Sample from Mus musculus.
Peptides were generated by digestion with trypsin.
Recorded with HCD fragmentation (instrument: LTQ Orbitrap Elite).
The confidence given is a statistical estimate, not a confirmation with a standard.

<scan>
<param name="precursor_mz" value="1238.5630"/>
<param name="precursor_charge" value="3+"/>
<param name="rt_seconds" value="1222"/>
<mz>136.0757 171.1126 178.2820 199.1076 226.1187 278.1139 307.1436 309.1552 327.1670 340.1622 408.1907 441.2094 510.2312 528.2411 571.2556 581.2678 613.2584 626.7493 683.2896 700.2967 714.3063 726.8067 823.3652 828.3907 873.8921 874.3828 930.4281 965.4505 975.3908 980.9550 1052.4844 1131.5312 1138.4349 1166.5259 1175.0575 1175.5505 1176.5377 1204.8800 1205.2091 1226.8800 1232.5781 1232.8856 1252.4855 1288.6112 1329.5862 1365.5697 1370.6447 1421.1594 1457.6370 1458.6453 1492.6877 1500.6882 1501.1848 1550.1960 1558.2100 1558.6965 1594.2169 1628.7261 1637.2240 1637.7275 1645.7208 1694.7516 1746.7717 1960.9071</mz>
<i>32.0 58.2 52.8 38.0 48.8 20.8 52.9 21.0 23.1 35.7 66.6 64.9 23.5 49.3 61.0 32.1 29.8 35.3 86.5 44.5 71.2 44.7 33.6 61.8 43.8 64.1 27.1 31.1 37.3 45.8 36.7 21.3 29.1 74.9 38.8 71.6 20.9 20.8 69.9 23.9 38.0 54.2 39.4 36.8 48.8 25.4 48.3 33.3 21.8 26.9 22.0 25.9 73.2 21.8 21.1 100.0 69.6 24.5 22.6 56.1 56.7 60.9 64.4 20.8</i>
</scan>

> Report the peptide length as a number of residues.
Peptide length = 32 residues.

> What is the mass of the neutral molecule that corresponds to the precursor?
Neutral mass: 3712.667 Da; formula: (m/z − 1.00728) × 3.

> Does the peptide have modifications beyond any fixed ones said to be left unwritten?
Yes, the peptide bears carbamidomethylation on C8 and carbamidomethylation on C31.

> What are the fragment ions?
y2 +C[+57.0215]K = 307.1436 | y3 +T = 408.1907 | y4 +Y = 571.2556 | y5 +E = 700.2967 | y6 +K = 828.3907 | y7 +H = 965.4505 | y8 +S = 1052.4844 | y9 +N = 1166.5259 | y10 +Y = 1329.5862 | y11 +Q = 1457.6370 | y12 +T = 1558.6965 | y13 +S = 1645.7208 | y13++ = 823.3652 | y14 +T = 1746.7717 | y14++ = 873.8921 | y15++ +L = 930.4281 | y16 +T = 1960.9071 | y16++ = 980.9550 | y19++ +STL = 1131.5312 | y20++ +S = 1175.0575 | y22++ +NL = 1288.6112 | y25++ +C[+57.0215]TY = 1500.6882 | y26++ +D = 1558.2100 | y28++ +SA = 1637.2240 | y31+++ +PQN = 1204.8800 | b2 +TP = 199.1076 | b3 +Q = 327.1670 | b4 +N = 441.2094 | b5 +S = 528.2411 | b7 +AD = 714.3063 | b9 +C[+57.0215]T = 975.3908 | b10 +Y = 1138.4349 | b11 +N = 1252.4855 | b12 +L = 1365.5697 | b3-H2O = 309.1552 | b5-H2O = 510.2312 | b6-H2O = 581.2678 | a2 = 171.1126 | parent-NH3+++ = 1232.8856 | int. PQ = 226.1187 | int. YN = 278.1139 | int. PQN = 340.1622 | int. PQNSAD = 613.2584 | imm(Y) = 136.0757 | y20++ M+1 = 1175.5505 | y31+++ M+1 = 1205.2091 | y11 M+1 = 1458.6453 | y25++ M+1 = 1501.1848 | y28++ M+1 = 1637.7275

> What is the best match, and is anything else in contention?
TPQNSADC[+57.0215]TYNLSSTLTLTSTQYNSHKEYTC[+57.0215]K 0.99